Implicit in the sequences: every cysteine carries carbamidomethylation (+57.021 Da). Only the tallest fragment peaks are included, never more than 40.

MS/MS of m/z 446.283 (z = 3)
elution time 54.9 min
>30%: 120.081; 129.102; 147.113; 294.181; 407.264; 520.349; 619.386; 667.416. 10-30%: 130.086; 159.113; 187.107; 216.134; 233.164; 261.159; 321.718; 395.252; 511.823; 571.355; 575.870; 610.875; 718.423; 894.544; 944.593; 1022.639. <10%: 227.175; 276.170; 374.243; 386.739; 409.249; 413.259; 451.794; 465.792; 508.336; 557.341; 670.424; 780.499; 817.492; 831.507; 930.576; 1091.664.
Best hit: VSKKNIFLLFK
Confidence in the match: very strong
Could also be: -
Mods: none; Elemental formula: C66H109N15O14; Matched intensity: 84%; Bonds covered: 10 of 10; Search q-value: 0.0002; Source protein: Double-stranded RNA-specific adenosine deaminase (ADAR, P55265); Position in protein: 1156-1166; Precursor neutral mass: 1335.827 Da; Order not fixed by the main ion series: none
Fragment annotation:
mz,ion
147.113,y1
294.181,y2
407.264,y3
520.349,y4
667.416,y5
780.499,y6
894.544,y7
1022.639,y8
511.823,y8++
575.870,y9++
619.386,y10++
413.259,y10+++
187.107,b2
557.341,b5
670.424,b6
817.492,b7
409.249,b7++
930.576,b8
465.792,b8++
129.102,y1-H2O
130.086,y1-NH3
276.170,y2-H2O
610.875,y10-NH3++
159.113,a2
216.134,internal SK
227.175,internal LL
233.164,internal IF-CO
261.159,internal IF
374.243,internal IFL
120.081,imm F

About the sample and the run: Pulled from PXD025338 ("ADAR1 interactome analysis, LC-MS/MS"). Material from Homo sapiens was analysed. Conditions of this sample: strain: HEK-293T; material: cells. The protein sample was treated with trypsin for digestion. Fragment spectra were generated by HCD and measured on Q Exactive.